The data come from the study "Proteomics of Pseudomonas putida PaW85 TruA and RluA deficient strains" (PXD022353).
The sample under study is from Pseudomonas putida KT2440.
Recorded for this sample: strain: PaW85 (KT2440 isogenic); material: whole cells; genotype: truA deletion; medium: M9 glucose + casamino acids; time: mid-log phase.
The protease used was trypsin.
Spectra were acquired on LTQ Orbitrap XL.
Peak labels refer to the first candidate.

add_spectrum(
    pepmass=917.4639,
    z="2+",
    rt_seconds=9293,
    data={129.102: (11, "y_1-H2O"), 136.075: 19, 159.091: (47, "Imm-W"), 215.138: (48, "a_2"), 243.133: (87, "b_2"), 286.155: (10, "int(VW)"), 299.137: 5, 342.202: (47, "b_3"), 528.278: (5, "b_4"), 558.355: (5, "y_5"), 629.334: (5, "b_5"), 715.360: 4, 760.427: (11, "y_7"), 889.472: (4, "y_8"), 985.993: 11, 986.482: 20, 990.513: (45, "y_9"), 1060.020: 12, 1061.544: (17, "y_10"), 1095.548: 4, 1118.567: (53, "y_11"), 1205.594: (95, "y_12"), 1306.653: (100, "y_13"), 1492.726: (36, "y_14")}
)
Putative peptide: EIVWTSGATESDNLALK [weak, 50%]; or EIVWTSGATESDNLAIK [weak, 50%]
The sequence fits with Ile and with Leu.